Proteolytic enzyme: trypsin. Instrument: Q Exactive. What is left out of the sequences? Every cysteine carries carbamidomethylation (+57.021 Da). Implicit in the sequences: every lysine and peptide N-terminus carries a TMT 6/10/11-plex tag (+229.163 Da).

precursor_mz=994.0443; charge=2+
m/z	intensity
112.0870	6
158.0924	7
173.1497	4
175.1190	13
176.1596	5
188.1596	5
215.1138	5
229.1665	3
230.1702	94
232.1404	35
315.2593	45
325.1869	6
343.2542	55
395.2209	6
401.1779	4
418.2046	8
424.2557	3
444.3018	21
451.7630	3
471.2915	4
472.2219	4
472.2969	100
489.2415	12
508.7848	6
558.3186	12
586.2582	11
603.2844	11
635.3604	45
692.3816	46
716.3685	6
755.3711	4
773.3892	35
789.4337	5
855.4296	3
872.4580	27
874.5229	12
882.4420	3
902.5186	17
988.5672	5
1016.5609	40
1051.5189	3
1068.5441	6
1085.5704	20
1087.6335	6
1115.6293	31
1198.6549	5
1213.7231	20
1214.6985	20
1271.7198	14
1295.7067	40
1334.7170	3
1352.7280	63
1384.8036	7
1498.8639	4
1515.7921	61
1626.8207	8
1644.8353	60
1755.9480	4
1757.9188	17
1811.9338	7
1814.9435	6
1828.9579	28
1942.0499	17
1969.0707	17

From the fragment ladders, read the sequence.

Taking the precursor at m/z 994.0443 with its charge of 2+, we get a neutral mass of 1986.074 Da.

y series | from C-terminus | start H2O + H+ (19.018):
y1 175.1190: +156.1012 = R
y2 232.1404: +57.0214 = G
y 418.2046: +186.0642 = a gap that fits W, or A + D, or E + G (order open)
y 489.2415: +71.0369 = A
y 603.2844: +114.0429 = N
y 716.3685: +113.0841 = L/I
y 773.3892: +57.0207 = G
y 872.4580: +99.0688 = V
y 1085.5704: +213.1124 = a gap that fits G + R, or N + V (order open)
y 1198.6549: +113.0845 = L/I
y 1295.7067: +97.0518 = P
y 1352.7280: +57.0213 = G
y 1515.7921: +163.0641 = Y
y 1644.8353: +129.0432 = E
End of the y ladder to MH+: 342.25 = L/I with the terminal +229.16

Take a proton (1.007) as the start and read the b series from the N-terminus:
b1 343.2542: +342.2469 = L/I with the terminal +229.16
b2 472.2969: +129.0427 = E
b3 635.3604: +163.0635 = Y
b4 692.3816: +57.0212 = G
b5 789.4337: +97.0521 = P
b6 902.5186: +113.0849 = L/I
b7 1016.5609: +114.0423 = N
b8 1115.6293: +99.0684 = V
b9 1214.6985: +99.0692 = V
b10 1271.7198: +57.0213 = G
b11 1384.8036: +113.0838 = L/I
b 1755.9480: +371.1444 = a stretch that the mass alone does not identify
MH+ - H2O - last b ion: 213.12 = a gap that fits G + R, or N + V (order open)

Together the steps give LEYGPLNVVGLNA<186.0642>GR, with each open stretch written as its mass. Leu and Ile weigh the same, so both are written L.

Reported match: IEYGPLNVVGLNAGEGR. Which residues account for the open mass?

The gap of 186.0642 is GE, calculated 186.064.
Peptide mass: 1986.074 Da (calculated).

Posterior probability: 0.99
Fragment matches: {"112.0870": "imm R-NH3", "158.0924": "y1-NH3+", "175.1190": "y1+", "215.1138": "y2-NH3+", "230.1702": "whole tag", "232.1404": "y2+", "315.2593": "a1+", "325.1869": "internal-PLN", "343.2542": "b1+", "401.1779": "y4-NH3+", "418.2046": "y4+", "424.2557": "internal-PLNV", "444.3018": "a2+", "472.2969": "b2+", "489.2415": "y5+", "586.2582": "y6-NH3+", "603.2844": "y6+", "635.3604": "b3+", "692.3816": "b4+", "716.3685": "y7+", "773.3892": "y8+", "789.4337": "b5+", "855.4296": "y9-NH3+", "872.4580": "y9+", "874.5229": "a6+", "902.5186": "b6+", "988.5672": "a7+", "1016.5609": "b7+", "1068.5441": "y11-NH3+", "1085.5704": "y11+", "1087.6335": "a8+", "1115.6293": "b8+", "1198.6549": "y12+", "1214.6985": "b9+", "1271.7198": "b10+", "1295.7067": "y13+", "1334.7170": "y14-H2O+", "1352.7280": "y14+", "1384.8036": "b11+", "1515.7921": "y15+", "1626.8207": "y16-H2O+", "1644.8353": "y16+", "1755.9480": "b15+"}